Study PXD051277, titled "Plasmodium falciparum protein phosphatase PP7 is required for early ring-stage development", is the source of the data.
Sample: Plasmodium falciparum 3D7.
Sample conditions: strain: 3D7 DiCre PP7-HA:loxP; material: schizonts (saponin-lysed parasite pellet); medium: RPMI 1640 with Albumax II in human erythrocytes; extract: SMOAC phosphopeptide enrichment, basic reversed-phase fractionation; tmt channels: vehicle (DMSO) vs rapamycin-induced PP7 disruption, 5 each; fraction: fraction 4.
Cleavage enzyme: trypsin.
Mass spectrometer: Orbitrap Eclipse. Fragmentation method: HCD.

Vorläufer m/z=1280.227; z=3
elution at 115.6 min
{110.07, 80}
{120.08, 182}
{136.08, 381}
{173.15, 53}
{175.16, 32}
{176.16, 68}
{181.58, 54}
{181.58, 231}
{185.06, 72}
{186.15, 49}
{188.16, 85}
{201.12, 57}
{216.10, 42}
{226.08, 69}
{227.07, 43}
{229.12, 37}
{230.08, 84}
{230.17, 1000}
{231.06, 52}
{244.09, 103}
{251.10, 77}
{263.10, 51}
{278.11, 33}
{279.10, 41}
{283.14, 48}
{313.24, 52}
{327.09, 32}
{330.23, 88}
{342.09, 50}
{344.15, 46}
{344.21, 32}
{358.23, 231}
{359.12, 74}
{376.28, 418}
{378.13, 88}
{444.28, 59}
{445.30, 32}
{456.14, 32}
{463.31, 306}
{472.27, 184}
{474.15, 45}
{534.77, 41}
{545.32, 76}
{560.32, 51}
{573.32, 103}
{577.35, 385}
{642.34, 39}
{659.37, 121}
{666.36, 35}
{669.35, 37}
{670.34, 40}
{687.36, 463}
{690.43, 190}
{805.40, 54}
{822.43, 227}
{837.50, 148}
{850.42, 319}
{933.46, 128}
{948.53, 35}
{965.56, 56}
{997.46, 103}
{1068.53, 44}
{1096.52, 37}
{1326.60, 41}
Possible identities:
#1 [TMT6plex]-QNTNYM[Oxidation]YNDNEDYFDDLDDNEQFLNSK[TMT6plex] (fairly high, 90%)
Modifications: a TMT 6/10/11-plex tag on the N-terminus, oxidation on M6 and a TMT 6/10/11-plex tag on K27; Theoretical neutral mass: 3837.6630 Da; Share of listed intensity explained: 83%; Bonds covered: 12 of 26; Source protein: Cytoadherence linked asexual protein 9 (PF3D7_0935800, Q8I2G2); Organism: Plasmodium falciparum; Stretches of unproven order: Y7-E21
Explained peaks:
mz,ion
376.28,y1
463.31,y2
577.35,y3
690.43,y4
837.50,y5
965.56,y6
358.23,b1
472.27,b2
573.32,b3
687.36,b4
850.42,b5
997.46,b6
445.30,y2-H2O
560.32,y3-NH3
948.53,y6-NH3
669.35,b4-H2O
670.34,b4-NH3
933.46,b6-CH4SO
1096.52,b7-CH4SO
330.23,a1
444.28,a2
545.32,a3
659.37,a4
822.43,a5
201.12,internal DL-CO
216.10,internal NT
226.08,internal NE-H2O
229.12,internal DL
230.08,internal ND
231.06,internal DD
244.09,internal NE
251.10,internal DY-CO
263.10,internal FD
278.11,internal NY
279.10,internal DY
344.15,internal DDL
359.12,internal DNE
378.13,internal FDD
474.15,internal DNED
120.08,Imm-F
136.08,Imm-Y
230.17,cleaved tag